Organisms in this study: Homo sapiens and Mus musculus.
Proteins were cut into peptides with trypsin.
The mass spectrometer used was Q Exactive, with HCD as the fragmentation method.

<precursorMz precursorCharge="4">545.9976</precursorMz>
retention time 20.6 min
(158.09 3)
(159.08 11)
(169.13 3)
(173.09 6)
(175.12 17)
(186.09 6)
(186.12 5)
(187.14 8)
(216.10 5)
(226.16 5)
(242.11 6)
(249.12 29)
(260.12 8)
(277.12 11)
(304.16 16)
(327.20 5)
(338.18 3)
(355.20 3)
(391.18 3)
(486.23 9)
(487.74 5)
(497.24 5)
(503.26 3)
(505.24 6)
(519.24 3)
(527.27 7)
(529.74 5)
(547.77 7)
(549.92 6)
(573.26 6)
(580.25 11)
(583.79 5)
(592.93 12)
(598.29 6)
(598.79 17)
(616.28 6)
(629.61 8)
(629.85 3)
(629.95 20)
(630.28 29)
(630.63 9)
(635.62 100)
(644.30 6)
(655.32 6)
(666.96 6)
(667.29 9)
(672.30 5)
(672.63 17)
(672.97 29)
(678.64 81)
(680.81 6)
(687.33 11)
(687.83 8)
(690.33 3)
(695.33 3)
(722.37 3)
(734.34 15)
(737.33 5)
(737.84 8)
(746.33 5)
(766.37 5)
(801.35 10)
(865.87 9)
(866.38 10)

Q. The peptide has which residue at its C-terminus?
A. R, arginine.

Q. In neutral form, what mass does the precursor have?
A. The m/z less the proton mass (1.00728), all multiplied by 4, is 2179.961 Da.

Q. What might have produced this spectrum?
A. FEQERMEQERQEQEER (99%)

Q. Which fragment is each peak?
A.
* 635.62 = y14+++
* 678.64 = y15+++
* 249.12 = a2
* 175.12 = y1
* 304.16 = y2
* 592.93 = y13+++
* 277.12 = b2
* 801.35 = y6-NH3
* 866.38 = b13-NH3++
* 865.87 = b13-H2O++
* 616.28 = y9++
* 549.92 = y12+++
* 680.81 = y10++
* 487.74 = y7++
* 672.30 = b5-H2O
* 746.33 = b11++
* 737.33 = b11-H2O++
* 690.33 = b5
* 158.09 = y1-NH3

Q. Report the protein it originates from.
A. Drebrin (DBN1, Q16643, Homo sapiens), residues 206 to 221 (shared; other genes: 1).

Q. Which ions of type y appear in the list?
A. y1, y2, y7, y9, y10, y12, y13, y14 and y15.